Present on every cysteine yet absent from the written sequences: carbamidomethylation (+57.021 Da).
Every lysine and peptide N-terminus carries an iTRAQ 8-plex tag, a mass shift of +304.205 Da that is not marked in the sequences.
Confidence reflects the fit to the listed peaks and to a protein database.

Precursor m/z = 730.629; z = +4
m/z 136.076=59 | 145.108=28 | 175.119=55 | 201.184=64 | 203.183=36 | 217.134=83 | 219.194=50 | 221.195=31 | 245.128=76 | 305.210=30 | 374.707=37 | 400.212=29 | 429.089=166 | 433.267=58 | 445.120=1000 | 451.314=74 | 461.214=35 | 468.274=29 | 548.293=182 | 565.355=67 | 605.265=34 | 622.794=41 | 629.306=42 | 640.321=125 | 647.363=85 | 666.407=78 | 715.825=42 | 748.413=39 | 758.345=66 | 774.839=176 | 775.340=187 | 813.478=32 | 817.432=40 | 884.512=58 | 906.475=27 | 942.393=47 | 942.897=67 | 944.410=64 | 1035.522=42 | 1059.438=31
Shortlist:
1) QDVTSAEFDPFFSLFAFTNK	99%
Chemical formula: C123[13C]14H199N29[15N]2O39; Calculated mass: 2918.4952 Da; Share of listed intensity explained: 23%; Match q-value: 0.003; Protein: Elongator complex protein 2 (Elp2, Q496Z0)
Fragment assignments: 305.210: intact tag; 433.267: b1+; 451.314: y1+; 548.293: b2+; 565.355: y2+; 647.363: b3+; 666.407: y3+; 748.413: b4+; 813.478: y4+; 817.432: b5-H2O+; 884.512: y5+; 906.475: b6+; 1035.522: b7+

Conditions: Organism(s): Rattus rattus. Experimental condition: material: INS-1E insulinoma cells; strain: INS-1E. The proteins were cleaved with trypsin. Note that the data were acquired on LTQ Orbitrap Velos with HCD fragmentation.